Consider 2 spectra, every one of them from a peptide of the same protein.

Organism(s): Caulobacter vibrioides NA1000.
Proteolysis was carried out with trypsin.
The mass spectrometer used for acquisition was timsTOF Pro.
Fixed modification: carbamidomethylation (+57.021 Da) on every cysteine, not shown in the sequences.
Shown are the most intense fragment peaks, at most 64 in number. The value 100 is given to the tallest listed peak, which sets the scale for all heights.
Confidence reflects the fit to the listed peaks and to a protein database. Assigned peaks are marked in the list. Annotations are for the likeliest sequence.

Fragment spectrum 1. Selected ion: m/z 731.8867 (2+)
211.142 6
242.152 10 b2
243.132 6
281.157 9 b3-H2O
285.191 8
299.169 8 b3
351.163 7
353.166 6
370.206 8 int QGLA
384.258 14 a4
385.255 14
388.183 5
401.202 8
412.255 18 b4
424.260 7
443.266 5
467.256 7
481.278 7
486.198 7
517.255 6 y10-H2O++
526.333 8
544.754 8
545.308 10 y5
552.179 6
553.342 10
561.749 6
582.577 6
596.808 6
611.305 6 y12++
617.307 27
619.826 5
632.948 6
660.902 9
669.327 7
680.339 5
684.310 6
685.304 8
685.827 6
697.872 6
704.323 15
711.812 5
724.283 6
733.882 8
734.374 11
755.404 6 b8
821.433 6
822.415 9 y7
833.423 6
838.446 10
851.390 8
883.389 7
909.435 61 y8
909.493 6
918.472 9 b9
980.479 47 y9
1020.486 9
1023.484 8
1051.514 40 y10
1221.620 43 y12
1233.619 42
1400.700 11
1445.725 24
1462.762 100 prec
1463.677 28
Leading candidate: LQGLAASNYVAAQ(deam)R (95%)

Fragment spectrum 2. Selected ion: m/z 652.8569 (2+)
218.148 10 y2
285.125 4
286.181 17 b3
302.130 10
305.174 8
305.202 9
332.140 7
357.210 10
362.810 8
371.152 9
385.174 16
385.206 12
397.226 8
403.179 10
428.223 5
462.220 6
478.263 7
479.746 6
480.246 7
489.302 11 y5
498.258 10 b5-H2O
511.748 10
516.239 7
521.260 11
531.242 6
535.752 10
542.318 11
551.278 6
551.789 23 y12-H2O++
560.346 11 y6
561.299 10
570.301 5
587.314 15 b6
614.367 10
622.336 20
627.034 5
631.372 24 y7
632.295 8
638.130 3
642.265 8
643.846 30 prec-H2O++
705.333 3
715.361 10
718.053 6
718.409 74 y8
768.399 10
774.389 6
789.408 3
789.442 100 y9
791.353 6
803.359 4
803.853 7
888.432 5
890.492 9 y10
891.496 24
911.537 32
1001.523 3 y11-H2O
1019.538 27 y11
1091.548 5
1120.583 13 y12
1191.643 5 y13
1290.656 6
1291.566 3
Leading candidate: LATQ(deam)TASAALASAK (99%)

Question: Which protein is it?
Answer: Multidrug resistance efflux pump (CCNA_02174, A0A0H3CA08).

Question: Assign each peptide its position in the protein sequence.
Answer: LATQTASAALASAK (102-115), LQGLAASNYVAAQR (135-148).

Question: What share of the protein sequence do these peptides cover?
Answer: Covered: 28 of 334 residues = 8%.